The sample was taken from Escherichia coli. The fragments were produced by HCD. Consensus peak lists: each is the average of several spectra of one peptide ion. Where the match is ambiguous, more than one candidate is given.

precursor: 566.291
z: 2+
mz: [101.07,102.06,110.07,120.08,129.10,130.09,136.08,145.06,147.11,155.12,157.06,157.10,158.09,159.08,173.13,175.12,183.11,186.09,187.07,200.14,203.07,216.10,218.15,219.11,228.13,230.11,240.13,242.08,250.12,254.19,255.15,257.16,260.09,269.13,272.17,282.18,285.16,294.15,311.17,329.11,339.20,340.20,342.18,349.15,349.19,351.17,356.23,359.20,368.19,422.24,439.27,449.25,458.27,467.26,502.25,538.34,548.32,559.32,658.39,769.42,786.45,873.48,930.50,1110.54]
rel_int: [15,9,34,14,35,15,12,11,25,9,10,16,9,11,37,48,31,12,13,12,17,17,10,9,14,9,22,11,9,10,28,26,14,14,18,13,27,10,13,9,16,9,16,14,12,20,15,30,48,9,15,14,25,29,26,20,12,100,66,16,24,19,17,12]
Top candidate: SNGSQVTVSPR - firm
PTMs: none; Chemical formula: C45H78N16O18; Theoretical neutral mass: 1130.5680 Da; Share of listed intensity explained: 36%; Bonds covered: 9 of 10; Species: Escherichia coli; Residues the ladder does not order: S1-N2
Fragment matches:
* 175.12 = y1
* 272.17 = y2
* 359.20 = y3
* 458.27 = y4
* 559.32 = y5
* 658.39 = y6
* 786.45 = y7
* 873.48 = y8
* 930.50 = y9
* 158.09 = y1-NH3
* 255.15 = y2-NH3
* 342.18 = y3-NH3
* 769.42 = y7-NH3
* 242.08 = b3-NH3
* 329.11 = b4-NH3
* 101.07 = imm. Q